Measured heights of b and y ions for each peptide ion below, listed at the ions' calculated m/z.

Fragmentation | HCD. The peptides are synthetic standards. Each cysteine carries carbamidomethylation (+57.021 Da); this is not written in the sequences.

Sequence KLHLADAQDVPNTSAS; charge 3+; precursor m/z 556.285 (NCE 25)
106.050; 0.32 <y1>
177.087; 0.51 <y2>
264.119; 0.07 <y3>
339.700; 0.05 <b6 2+>
365.167; 0.05 <y4>
375.219; 0.05 <b7 2+>
379.245; 0.03 <b3>
439.248; 0.20 <b8 2+>
492.329; 0.03 <b4>
496.762; 0.61 <b9 2+>
546.296; 1.00 <b10 2+>
563.366; 0.03 <b5>
576.262; 0.17 <y6>
594.822; 0.08 <b11 2+>
651.844; 0.42 <b12 2+>
678.393; 0.07 <b6>
702.367; 0.42 <b13 2+>
745.884; 0.51 <b14 2+>
749.430; 0.07 <b7>
781.402; 0.25 <b15 2+>
877.489; 0.05 <b8>
992.516; 0.15 <b9>
1091.584; 0.44 <b10>

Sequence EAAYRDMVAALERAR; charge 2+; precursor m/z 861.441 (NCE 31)
175.119; 0.70 <y1>
201.087; 0.05 <b2>
246.156; 0.30 <y2>
272.124; 0.09 <b3>
402.257; 0.45 <y3>
508.787; 0.16 <y9 2+>
531.300; 0.02 <y4>
539.753; 0.05 <b10 2+>
566.301; 0.11 <y10 2+>
591.289; 0.36 <b5>
644.351; 0.07 <y11 2+>
706.315; 0.75 <b6>
715.421; 0.05 <y6>
725.883; 0.05 <y12 2+>
738.867; 0.34 <b13 2+>
761.401; 0.09 <y13 2+>
774.385; 1.00 <b14 2+>
786.458; 0.23 <y7>
796.920; 0.95 <y14 2+>
837.356; 0.20 <b7>
885.526; 0.05 <y8>
936.424; 0.05 <b8>
1007.461; 0.07 <b9>
1016.567; 0.45 <y9>
1078.499; 0.09 <b10>
1131.594; 0.23 <y10>
1191.583; 0.07 <b11>
1320.625; 0.25 <b12>
1476.726; 0.05 <b13>
1547.763; 0.05 <b14>

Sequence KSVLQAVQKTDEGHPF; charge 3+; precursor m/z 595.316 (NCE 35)
166.086; 0.04 <y1>
216.134; 0.04 <b2>
263.139; 1.00 <y2>
278.676; 0.03 <b5 2+>
314.195; 0.02 <b6 2+>
315.203; 0.04 <b3>
400.198; 0.02 <y3>
457.219; 0.04 <y4>
465.719; 0.03 <y8 2+>
529.749; 0.01 <y9 2+>
542.330; 0.01 <b10 2+>
556.345; 0.05 <b5>
579.283; 0.01 <y10 2+>
586.262; 0.05 <y5>
599.843; 0.01 <b11 2+>
614.801; 0.02 <y11 2+>
627.382; 0.12 <b6>
678.831; 0.02 <y12 2+>
701.289; 0.05 <y6>
726.451; 0.06 <b7>
735.373; 0.05 <y13 2+>
761.405; 0.06 <b14 2+>
784.907; 0.02 <y14 2+>
802.337; 0.10 <y7>
828.423; 0.06 <y15 2+>
854.509; 0.03 <b8>
930.432; 0.06 <y8>
1058.490; 0.03 <y9>
1157.559; 0.02 <y10>
1228.596; 0.02 <y11>

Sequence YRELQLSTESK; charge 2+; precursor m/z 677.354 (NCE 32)
147.113; 0.33 <y1>
234.145; 1.00 <y2>
320.172; 0.05 <b2>
345.682; 0.05 <b5 2+>
363.187; 0.14 <y3>
402.224; 0.05 <b6 2+>
464.235; 0.19 <y4>
551.267; 0.19 <y5>
562.298; 0.10 <b4>
664.351; 0.10 <y6>
690.357; 0.38 <b5>
803.441; 0.38 <b6>
890.473; 0.19 <b7>
991.521; 0.19 <b8>
1034.536; 0.10 <y9>
1120.563; 0.71 <b9>
1207.595; 0.19 <b10>

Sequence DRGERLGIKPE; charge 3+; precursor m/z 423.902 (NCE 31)
148.060; 0.02 <y1>
245.113; 0.56 <y2>
272.135; 0.02 <b2>
307.654; 0.07 <b5 2+>
373.208; 0.03 <y3>
392.707; 0.05 <b7 2+>
406.753; 0.02 <y7 2+>
449.249; 0.21 <b8 2+>
458.199; 0.03 <b4>
499.785; 0.05 <y9 2+>
513.296; 1.00 <b9 2+>
543.314; 0.03 <y5>